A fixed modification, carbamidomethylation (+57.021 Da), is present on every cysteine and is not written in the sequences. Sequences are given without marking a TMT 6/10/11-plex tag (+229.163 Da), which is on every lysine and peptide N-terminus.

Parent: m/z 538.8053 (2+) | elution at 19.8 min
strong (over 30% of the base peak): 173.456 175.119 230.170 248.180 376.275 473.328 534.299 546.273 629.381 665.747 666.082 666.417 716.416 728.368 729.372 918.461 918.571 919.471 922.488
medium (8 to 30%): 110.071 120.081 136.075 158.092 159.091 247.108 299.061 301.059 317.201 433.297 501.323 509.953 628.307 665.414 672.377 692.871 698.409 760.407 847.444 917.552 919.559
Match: SLAQSWR [firm]
Formula: C45[13C]4H78N13[15N]O13; Error: -1.6 ppm; Share of listed intensity explained: 29%; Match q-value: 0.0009; From protein: Regulatory-associated protein of mTOR (RPTOR, Q8N122); Residues: 44-50; Protein's organism: Homo sapiens
Annotation:
mz,ion
158.092,y1-NH3
159.091,Imm-W
175.119,y1
230.170,cleaved tag
317.201,b1
473.328,a3
501.323,b3
629.381,b4
698.409,b5-H2O
716.416,b5
760.407,y6

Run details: The sample originates from Homo sapiens. Sample conditions: material: sperm from semen; clinical group: normal. Proteolytic enzyme: trypsin. The fragmentation method was HCD, and the measurements were made on Orbitrap Fusion.